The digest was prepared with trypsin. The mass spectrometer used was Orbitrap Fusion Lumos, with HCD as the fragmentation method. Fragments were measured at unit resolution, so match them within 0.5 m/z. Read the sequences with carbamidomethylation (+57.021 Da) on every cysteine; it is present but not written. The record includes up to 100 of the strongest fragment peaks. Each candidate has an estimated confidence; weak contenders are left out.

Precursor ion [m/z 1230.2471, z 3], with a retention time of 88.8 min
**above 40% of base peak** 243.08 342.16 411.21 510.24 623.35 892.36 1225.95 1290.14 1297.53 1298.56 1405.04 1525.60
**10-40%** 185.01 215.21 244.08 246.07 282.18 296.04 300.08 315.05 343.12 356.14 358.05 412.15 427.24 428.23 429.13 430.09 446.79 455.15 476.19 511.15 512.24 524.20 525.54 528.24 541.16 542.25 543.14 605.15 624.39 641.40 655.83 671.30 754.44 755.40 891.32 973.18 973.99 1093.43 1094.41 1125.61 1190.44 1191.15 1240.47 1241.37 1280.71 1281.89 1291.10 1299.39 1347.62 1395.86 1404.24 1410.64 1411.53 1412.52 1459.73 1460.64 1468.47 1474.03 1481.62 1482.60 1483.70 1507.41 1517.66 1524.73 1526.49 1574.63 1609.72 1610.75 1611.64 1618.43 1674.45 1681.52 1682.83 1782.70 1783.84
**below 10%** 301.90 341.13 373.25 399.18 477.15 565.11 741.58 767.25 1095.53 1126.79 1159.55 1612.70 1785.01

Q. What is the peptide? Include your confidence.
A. LEVISVLQNDQAMGGSTYTAEALGFSDHMFTEAR - 0.98

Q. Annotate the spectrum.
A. 243.08 b2; 246.07 y2; 342.16 b3; 427.24 a4; 455.15 b4; 476.19 y4; 524.20 b5-H2O; 542.25 b5; 623.35 y5; 641.40 b6; 754.44 b7; 891.32 y7; 892.36 y16 2+ or y25-H2O 3+; 1093.43 y9; 1094.41 y9 isotope; 1190.44 y22 2+; 1225.95 y23 2+; 1240.47 y10; 1280.71 y24-H2O 2+; 1297.53 y11; 1404.24 y26 2+; 1410.64 y12; 1411.53 y12 isotope; 1468.47 b28 2+ or y27 2+; 1481.62 y13; 1524.73 y28 2+ or b29-H2O 2+; 1574.63 y29 2+; 1610.75 y14; 1611.64 y14 isotope; 1674.45 y31 2+; 1782.70 y16; 1783.84 y16 isotope